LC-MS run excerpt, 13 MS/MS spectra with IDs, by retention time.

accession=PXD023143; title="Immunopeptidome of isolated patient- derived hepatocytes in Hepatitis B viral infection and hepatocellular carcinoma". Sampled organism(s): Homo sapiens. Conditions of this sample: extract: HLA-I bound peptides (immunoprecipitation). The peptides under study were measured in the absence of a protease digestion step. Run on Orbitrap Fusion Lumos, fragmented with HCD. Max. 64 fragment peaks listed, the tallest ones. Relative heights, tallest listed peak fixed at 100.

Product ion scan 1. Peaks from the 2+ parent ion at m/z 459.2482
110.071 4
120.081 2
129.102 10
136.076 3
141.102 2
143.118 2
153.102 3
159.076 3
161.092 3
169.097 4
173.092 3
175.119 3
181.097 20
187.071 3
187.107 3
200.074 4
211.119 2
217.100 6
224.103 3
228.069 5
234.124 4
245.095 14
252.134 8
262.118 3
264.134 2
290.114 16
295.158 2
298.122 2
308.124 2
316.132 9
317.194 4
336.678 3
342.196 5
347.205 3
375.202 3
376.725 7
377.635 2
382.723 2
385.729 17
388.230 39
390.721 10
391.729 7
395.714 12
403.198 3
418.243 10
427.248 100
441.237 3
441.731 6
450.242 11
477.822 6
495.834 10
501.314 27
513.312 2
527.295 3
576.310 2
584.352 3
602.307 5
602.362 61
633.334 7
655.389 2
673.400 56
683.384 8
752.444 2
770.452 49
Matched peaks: 427.25 parent-CH4SO++ | 602.36 y6 | 673.40 y7 | 770.45 y8 | 388.23 y4 | 501.31 y5 | 181.10 b2-CH4SO | 385.73 y8++ | 245.10 b2 | 450.24 parent-H2O++ | 316.13 b3 | 252.13 b3-CH4SO | 376.73 y8-H2O++ | 217.10 a2 | 317.19 y3 | 169.10 PA internal | 584.35 y6-H2O | 161.09 y2 | 173.09 AT internal | 141.10 PA-CO internal | 752.44 y8-H2O | 298.12 b3-H2O | 655.39 y7-H2O
Candidate: M(+15.99)PATLARAA
Est. probability: 99%
Mass error: +2.0 ppm
Protein: Tapasin (TAPBP, O15533)
Order taken from the database: none

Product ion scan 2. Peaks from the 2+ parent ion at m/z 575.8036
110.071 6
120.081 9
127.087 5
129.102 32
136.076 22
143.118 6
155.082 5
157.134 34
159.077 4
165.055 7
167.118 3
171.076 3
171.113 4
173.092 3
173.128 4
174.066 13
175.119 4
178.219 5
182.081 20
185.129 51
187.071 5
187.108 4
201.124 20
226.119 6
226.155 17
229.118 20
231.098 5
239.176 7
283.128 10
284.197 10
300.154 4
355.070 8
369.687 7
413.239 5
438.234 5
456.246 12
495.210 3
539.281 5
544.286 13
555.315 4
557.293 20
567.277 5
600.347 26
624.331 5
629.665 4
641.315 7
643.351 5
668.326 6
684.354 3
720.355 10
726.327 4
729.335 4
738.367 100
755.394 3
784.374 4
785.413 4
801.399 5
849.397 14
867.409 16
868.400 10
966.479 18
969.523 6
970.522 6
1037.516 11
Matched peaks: 738.37 y6 | 185.13 b2 | 157.13 a2 | 136.08 Imm-Y | 229.12 VE internal | 201.12 VE-CO internal | 557.29 PKTET internal | 182.08 y1 | 966.48 y8 | 226.16 PK internal | 867.41 y7 | 849.40 y7-H2O | 456.25 EPKT internal | 1037.52 y9 | 720.36 y6-H2O | 283.13 y2 | 284.20 b3 | 641.32 y5 | 369.69 y6++ | 970.52 b9 isotope | 143.12 AV-CO internal | 969.52 b9 | 413.24 b4 | 231.10 TE internal | 171.11 AV internal | 300.15 AVE internal | 495.21 y4-H2O | 167.12 b2-H2O
Candidate: LAVEPKTETY
Est. probability: 99%
Mass error: +0.8 ppm
Protein: Retinoic acid receptor RXR-alpha (RXRA, P19793)
Order taken from the database: K6-E8

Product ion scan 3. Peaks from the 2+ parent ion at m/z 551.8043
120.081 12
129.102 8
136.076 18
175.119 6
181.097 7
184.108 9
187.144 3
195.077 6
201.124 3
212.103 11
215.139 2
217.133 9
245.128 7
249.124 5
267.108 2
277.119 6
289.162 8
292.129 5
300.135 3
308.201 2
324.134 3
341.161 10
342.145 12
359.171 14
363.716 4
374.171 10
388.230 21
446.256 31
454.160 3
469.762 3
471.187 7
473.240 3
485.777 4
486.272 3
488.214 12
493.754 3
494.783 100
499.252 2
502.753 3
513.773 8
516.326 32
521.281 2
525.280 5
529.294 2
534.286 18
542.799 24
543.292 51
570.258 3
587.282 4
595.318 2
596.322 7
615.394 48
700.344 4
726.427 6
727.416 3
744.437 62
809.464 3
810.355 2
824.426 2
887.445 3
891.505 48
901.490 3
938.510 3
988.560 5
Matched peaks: 494.78 y8++ | 744.44 y6 | 543.29 parent-NH3++ | 615.39 y5 | 891.51 y7 | 516.33 y4 | 446.26 y7++ | 542.80 parent-H2O++ | 388.23 y3 | 359.17 b3 | 120.08 Imm-F | 342.15 b3-NH3 | 488.21 b4 | 212.10 b2 | 341.16 b3-H2O | 374.17 PFE internal | 184.11 a2 | 217.13 PF-CO internal | 289.16 y2 | 471.19 b4-NH3 | 245.13 PF internal | 277.12 FE internal | 175.12 y1 | 726.43 y6-H2O | 195.08 b2-NH3 | 988.56 y8 | 249.12 FE-CO internal | 587.28 b5 | 363.72 y6-H2O++ | 485.78 y8-H2O++ | 486.27 y8-NH3++ | 570.26 b5-NH3 | 727.42 y6-NH3 | 473.24 PFEV internal | 308.20 y5++
Candidate: NPFEVKVNR
Est. probability: 99%
Mass error: +0.9 ppm
Protein: Nucleolar protein 14 (NOP14, P78316)
Order taken from the database: none

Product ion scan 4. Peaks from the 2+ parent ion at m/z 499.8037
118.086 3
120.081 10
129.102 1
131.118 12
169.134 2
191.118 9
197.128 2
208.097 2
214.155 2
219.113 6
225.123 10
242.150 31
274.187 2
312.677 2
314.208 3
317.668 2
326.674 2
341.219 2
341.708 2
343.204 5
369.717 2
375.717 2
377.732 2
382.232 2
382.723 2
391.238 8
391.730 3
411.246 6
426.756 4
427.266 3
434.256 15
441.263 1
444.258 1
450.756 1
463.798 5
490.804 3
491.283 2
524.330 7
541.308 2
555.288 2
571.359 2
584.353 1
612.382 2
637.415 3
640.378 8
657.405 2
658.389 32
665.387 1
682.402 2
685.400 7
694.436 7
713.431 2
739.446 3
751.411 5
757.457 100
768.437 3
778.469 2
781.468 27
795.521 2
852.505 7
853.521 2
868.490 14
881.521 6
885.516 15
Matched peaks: 757.46 y7 | 658.39 y6 | 242.15 b2 | 434.26 y8-H2O++ | 885.52 y8 | 868.49 y8-NH3 | 225.12 b2-NH3 | 640.38 y6-H2O | 685.40 b6 | 881.52 b8 | 343.20 b6++ | 118.09 y1 | 314.21 y3 | 490.80 parent-H2O++ | 739.45 y7-H2O | 391.73 b7++ | 341.22 b3 | 853.52 a8 | 214.16 a2 | 571.36 y5 | 197.13 PV internal | 169.13 PV-CO internal | 657.41 a6 | 382.72 b7-H2O++ | 444.26 VSRT internal | 584.35 b5 | 441.26 b8++
Candidate: IQVSRTPVV
Est. probability: 99%
Mass error: +0.8 ppm
Protein: Nuclear factor 1 C-type (NFIC, P08651)
Order taken from the database: none
Likely interfering peptide: FASGLIHRV, 2+, precursor 500.29. Ions: 219.11 b2 | 274.19 y2 | 411.25 y3 | 524.33 y4 | 637.42 y5 | 694.44 y6 | 781.47 y7 | 852.51 y8

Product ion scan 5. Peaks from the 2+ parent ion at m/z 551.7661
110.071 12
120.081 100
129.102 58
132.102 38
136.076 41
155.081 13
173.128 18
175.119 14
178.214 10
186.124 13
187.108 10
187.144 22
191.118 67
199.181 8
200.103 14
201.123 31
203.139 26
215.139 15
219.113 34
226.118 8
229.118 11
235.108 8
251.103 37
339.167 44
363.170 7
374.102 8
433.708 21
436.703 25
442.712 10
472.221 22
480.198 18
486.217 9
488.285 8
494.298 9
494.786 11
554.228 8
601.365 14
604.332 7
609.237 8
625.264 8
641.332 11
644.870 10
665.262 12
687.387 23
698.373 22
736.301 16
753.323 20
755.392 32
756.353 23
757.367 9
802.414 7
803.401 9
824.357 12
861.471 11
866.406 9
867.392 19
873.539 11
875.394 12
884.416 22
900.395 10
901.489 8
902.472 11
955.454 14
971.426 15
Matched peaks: 120.08 Imm-F | 191.12 a2 | 136.08 Imm-Y | 132.10 y1 | 219.11 b2 | 203.14 y2 | 756.35 y6 | 884.42 y7 | 433.71 y7-H2O++ | 867.39 y7-NH3 | 971.43 b8 | 955.45 y8 | 200.10 AQ internal | 641.33 y5 | 900.40 b7 | 442.71 y7++ | 494.30 y4 | 866.41 y7-H2O | 486.22 b8++ | 235.11 YA internal | 554.23 DM(+15.99)KY internal | 609.24 b5
Candidate: FAQDM(+15.99)KYAL
Est. probability: 99%
Mass error: +1.1 ppm
Protein: Protein unc-13 homolog B (UNC13B, O14795)
Order taken from the database: K6-Y7

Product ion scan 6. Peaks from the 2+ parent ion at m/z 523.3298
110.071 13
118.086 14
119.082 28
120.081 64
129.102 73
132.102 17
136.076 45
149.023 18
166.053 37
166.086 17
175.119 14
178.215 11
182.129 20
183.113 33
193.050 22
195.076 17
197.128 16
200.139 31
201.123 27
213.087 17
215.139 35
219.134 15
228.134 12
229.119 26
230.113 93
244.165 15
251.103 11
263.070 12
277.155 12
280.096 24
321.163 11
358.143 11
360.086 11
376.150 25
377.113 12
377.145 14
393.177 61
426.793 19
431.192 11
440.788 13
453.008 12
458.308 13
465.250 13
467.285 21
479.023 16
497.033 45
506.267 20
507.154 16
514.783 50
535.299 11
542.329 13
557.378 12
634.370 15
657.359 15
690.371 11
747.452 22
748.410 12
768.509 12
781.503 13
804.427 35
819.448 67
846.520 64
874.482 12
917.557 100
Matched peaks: 917.56 y8 | 120.08 Imm-F | 846.52 y7 | 183.11 b2-NH3 | 200.14 b2 | 747.45 y6 | 182.13 b2-H2O | 166.09 y1 | 634.37 y5 | 440.79 b8++ | 781.50 b7
Candidate: KAVIRVNVF
Est. probability: 98%
Mass error: +0.6 ppm
Protein: RNA cytidine acetyltransferase (NAT10, Q9H0A0)
Order taken from the database: R5-N7

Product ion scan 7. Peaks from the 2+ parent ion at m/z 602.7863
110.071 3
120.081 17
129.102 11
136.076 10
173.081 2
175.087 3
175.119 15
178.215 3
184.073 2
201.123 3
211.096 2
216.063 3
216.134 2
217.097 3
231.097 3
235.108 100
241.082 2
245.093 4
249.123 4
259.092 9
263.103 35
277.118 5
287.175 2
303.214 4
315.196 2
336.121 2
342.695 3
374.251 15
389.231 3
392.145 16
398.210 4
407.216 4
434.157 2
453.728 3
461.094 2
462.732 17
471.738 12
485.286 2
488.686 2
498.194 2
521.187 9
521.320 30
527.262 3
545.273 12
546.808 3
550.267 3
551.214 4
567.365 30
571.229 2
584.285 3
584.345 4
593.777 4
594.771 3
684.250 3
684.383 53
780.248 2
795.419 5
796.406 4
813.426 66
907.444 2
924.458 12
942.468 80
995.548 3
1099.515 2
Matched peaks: 235.11 a2 | 942.47 y7 | 813.43 y6 | 684.38 y5 | 263.10 b2 | 521.32 y4 | 120.08 Imm-F | 462.73 y7-H2O++ | 392.15 b3 | 175.12 y1 | 374.25 y3 | 471.74 y7++ | 545.27 y8++ | 924.46 y7-H2O | 136.08 Imm-Y | 521.19 b4 | 259.09 EE internal | 795.42 y6-H2O | 277.12 FE internal | 407.22 y6++ | 593.78 parent-H2O++ | 398.21 y6-H2O++ | 303.21 y2 | 249.12 FE-CO internal | 796.41 y6-NH3 | 245.09 b2-H2O | 231.10 EE-CO internal | 342.70 y5++ | 684.25 b5 | 241.08 EE-H2O internal
Candidate: DFEEYFAKR
Est. probability: 99%
Mass error: +1.7 ppm
Protein: Zinc finger E-box-binding homeobox 2 (ZEB2, O60315)
Order taken from the database: none

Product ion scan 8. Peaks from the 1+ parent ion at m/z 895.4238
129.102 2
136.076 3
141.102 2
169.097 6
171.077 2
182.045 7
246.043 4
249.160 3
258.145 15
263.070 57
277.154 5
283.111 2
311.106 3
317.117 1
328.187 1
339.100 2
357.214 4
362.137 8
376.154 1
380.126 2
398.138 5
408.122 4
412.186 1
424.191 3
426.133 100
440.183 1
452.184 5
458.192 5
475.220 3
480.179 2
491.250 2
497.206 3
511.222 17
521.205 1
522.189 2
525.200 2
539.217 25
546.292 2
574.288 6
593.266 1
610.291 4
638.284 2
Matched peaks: 426.13 b3 | 263.07 b2 | 539.22 b4 | 511.22 a4 | 258.15 y3 | 362.14 b3-CH4SO | 169.10 PA internal | 574.29 b5-CH4SO | 277.15 YL internal | 398.14 a3 | 357.21 y4 | 610.29 a5 | 136.08 Imm-Y | 475.22 b4-CH4SO | 424.19 M(+15.99)YL internal | 311.11 M(+15.99)Y internal | 249.16 YL-CO internal | 638.28 b5 | 141.10 PA-CO internal | 283.11 M(+15.99)Y-CO internal | 521.21 b4-H2O
Candidate: DM(+15.99)YLVPAA
Est. probability: 99%
Mass error: +0.9 ppm
Protein: Glutamine synthetase (GLUL, P15104)
Order taken from the database: D1-M2, P6-A8

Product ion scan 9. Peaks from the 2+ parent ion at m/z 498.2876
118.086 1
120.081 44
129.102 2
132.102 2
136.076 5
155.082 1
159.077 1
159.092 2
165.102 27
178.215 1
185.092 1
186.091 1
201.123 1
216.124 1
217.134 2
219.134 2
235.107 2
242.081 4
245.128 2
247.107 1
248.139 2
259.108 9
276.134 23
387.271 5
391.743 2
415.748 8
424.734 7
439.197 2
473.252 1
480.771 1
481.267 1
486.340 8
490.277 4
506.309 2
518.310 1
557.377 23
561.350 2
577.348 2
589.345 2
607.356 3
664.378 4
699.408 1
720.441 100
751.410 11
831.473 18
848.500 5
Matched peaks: 720.44 y6 | 120.08 Imm-F | 557.38 y5 | 276.13 b2 | 831.47 y7-NH3 | 259.11 b2-NH3 | 486.34 y4 | 136.08 Imm-Y | 387.27 y3 | 848.50 y7 | 490.28 YAVR internal | 439.20 b3 | 235.11 YA internal | 248.14 a2 | 132.10 y1
Candidate: FQYAVRVI
Est. probability: 99%
Mass error: +0.6 ppm
Protein: Gamma-tubulin complex component 3 (TUBGCP3, Q96CW5)
Order taken from the database: R6-V7
Likely interfering peptide: FPSSAFLRA, 2+, precursor 498.27. Ions: 245.13 b2 | 506.31 y4 | 577.35 y5 | 664.38 y6 | 751.41 y7

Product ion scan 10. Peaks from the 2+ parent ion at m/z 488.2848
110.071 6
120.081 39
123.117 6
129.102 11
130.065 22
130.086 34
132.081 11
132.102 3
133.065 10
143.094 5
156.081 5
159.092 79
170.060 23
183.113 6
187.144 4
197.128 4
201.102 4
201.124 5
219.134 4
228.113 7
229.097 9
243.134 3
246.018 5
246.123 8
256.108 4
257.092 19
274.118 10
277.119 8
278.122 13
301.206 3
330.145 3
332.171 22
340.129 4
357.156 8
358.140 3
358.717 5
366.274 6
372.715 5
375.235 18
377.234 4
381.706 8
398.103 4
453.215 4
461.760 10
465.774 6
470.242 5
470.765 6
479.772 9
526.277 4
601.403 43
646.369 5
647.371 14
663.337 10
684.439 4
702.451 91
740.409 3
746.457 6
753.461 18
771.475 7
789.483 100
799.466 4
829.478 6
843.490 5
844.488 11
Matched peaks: 789.48 y7 | 702.45 y6 | 159.09 Imm-W | 601.40 y5 | 375.24 y3 | 274.12 b2 | 479.77 parent-NH3++ | 357.16 b3-H2O | 246.12 a2 | 771.48 y7-H2O | 470.24 b4-H2O | 201.12 y2-H2O | 256.11 b2-H2O | 219.13 y2 | 684.44 y6-H2O | 740.41 b6-NH3 | 301.21 y5++
Candidate: WSTLLRTV
Est. probability: 99%
Mass error: +0.1 ppm
Order taken from the database: T7-V8

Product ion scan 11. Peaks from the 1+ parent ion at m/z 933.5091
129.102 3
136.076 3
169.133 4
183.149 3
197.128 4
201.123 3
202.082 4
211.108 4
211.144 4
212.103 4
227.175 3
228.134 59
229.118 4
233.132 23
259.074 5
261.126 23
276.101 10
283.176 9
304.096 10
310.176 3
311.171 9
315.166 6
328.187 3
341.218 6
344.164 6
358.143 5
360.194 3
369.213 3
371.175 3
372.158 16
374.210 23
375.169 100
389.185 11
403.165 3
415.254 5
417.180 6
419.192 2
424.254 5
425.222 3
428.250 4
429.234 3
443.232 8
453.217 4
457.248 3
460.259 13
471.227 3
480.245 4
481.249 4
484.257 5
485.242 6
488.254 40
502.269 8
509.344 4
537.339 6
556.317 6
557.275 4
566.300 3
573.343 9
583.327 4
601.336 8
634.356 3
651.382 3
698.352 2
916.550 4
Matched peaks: 375.17 b3 | 228.13 b2 | 488.25 b4 | 374.21 M(+15.99)IL internal | 460.26 a4 | 389.19 QM(+15.99)I internal | 311.17 b3-CH4SO | 573.34 a5 | 502.27 QM(+15.99)IL internal | 601.34 b5 | 341.22 ILN internal | 537.34 b5-CH4SO | 315.17 y3-H2O | 424.25 b4-CH4SO | 583.33 b5-H2O | 428.25 y4-H2O | 651.38 b6-CH4SO | 429.23 y4-NH3 | 201.12 y2-H2O | 471.23 b4-NH3 | 698.35 b6-NH3
Candidate: VQM(+15.99)ILNSL
Est. probability: 99%
Mass error: +1.8 ppm
Protein: Platelet glycoprotein 4 (CD36, P16671)
Order taken from the database: V1-Q2, N6-L8

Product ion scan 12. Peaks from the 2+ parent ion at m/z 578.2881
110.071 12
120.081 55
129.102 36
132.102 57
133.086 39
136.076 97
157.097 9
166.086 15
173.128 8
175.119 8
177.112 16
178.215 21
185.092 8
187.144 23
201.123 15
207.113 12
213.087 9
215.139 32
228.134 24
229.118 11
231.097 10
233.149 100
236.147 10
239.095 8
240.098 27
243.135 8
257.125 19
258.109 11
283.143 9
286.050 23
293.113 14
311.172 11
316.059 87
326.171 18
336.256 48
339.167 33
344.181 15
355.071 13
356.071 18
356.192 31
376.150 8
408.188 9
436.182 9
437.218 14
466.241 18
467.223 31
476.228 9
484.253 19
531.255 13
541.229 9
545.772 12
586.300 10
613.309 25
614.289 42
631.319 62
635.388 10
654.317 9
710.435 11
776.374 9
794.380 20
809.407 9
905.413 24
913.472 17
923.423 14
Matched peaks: 233.15 y2 | 136.08 Imm-Y | 631.32 b5 | 132.10 y1 | 120.08 Imm-F | 614.29 b5-NH3 | 339.17 b3-NH3 | 215.14 y2-H2O | 467.22 b4-NH3 | 356.19 b3 | 240.10 b2-NH3 | 613.31 b5-H2O | 228.13 QV internal | 905.41 b7-H2O | 794.38 b6 | 257.13 b2 | 484.25 b4 | 466.24 b4-H2O | 344.18 y3-H2O | 923.42 b7 | 293.11 YE internal | 231.10 ET internal | 213.09 ET-H2O internal | 541.23 FYET internal | 776.37 b6-H2O | 654.32 y5-H2O
Candidate: QQVQFYETI
Est. probability: 99%
Mass error: +0.7 ppm
Protein: Sorting nexin-9 (SNX9, Q9Y5X1)
Order taken from the database: none

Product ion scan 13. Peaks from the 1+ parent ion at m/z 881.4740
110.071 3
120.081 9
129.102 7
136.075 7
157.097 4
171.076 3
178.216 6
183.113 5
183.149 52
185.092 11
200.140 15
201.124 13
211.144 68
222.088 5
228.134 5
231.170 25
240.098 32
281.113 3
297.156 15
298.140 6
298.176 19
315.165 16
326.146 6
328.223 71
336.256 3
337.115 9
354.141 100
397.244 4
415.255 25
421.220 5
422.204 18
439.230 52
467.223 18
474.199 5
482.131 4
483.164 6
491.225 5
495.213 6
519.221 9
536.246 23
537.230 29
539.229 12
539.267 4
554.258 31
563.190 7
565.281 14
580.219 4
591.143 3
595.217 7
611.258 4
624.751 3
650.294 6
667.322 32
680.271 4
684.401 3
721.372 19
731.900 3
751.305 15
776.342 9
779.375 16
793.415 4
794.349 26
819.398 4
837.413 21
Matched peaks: 354.14 b3 | 328.22 y3 | 439.23 a4 | 240.10 b2 | 554.26 b5 | 537.23 b5-NH3 | 415.26 y4 | 231.17 y2 | 536.25 b5-H2O | 298.18 ISP internal | 467.22 b4 | 315.17 NIS internal | 297.16 NIS-H2O internal | 326.15 a3 | 397.24 y4-H2O
Candidate: (-17.03)-QQNISPLV
Est. probability: 99%
Mass error: +1.5 ppm
Protein: Tumor necrosis factor ligand superfamily member 10 (TNFSF10, P50591)
Order taken from the database: Q1-Q2, L7-V8